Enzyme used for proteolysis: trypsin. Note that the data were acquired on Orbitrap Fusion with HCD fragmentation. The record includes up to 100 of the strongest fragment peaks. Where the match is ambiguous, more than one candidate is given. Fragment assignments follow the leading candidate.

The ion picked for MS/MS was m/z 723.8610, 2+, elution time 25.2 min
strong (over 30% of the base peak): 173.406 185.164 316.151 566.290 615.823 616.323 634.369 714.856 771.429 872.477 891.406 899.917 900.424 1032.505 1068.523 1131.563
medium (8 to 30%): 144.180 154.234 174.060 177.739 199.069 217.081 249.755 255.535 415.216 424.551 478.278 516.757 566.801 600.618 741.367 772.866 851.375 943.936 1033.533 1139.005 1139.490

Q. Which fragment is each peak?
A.
- 199.069: b2-H2O
- 217.081: b2
- 316.151: b3
- 415.216: b4
- 478.278: y4
- 516.757: y9++
- 566.290: y10++
- 615.823: y11++
- 616.323: y11++ isotope
- 634.369: y6
- 714.856: parent-H2O++
- 771.429: y7
- 872.477: y8
- 1032.505: y9
- 1068.523: b10
- 1131.563: y10

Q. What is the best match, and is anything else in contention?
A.
1. SQ[Deamidated]VVC[Carbamidomethyl]THGVVFGR, 99%